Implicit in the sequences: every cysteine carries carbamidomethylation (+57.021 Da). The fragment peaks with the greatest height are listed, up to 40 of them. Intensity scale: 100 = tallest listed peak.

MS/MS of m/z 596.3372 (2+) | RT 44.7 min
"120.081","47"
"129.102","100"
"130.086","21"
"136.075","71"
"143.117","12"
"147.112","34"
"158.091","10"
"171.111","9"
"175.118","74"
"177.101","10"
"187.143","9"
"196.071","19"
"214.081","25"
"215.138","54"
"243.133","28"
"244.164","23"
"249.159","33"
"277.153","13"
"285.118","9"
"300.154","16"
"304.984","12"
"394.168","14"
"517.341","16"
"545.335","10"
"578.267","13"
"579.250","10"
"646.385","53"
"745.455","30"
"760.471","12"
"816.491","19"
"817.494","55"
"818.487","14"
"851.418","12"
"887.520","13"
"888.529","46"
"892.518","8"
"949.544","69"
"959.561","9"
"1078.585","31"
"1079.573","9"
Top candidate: IEGFVETLKR (0.99)
Elemental formula: C54H90N14O16
Calculated mass: 1190.6659 Da
Precursor error: -5.1 ppm
Matched intensity: 41%
Backbone bonds with an ion: 7 of 9
Protein match: Translation initiation factor eIF2B subunit beta (Eif2b2, Q99LD9)
Taxon: Mus musculus
Residues the ladder does not order: T7-K9
Labelled peaks: 120.081 [Imm-F] | 158.091 [y1-NH3] | 175.118 [y1] | 215.138 [a2] | 243.133 [b2] | 300.154 [b3] | 517.341 [y4] | 646.385 [y5] | 745.455 [y6] | 892.518 [y7] | 949.544 [y8] | 1078.585 [y9]

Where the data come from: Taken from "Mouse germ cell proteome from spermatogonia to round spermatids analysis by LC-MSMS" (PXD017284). The biological material was derived from Mus musculus. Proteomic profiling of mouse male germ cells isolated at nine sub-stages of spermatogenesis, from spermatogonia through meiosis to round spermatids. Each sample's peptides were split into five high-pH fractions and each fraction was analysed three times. Conditions of this sample: material: male germ cells; fraction: fraction 4. The digestion used trypsin. For these measurements the instrument was Q Exactive HF and fragmentation was done by HCD.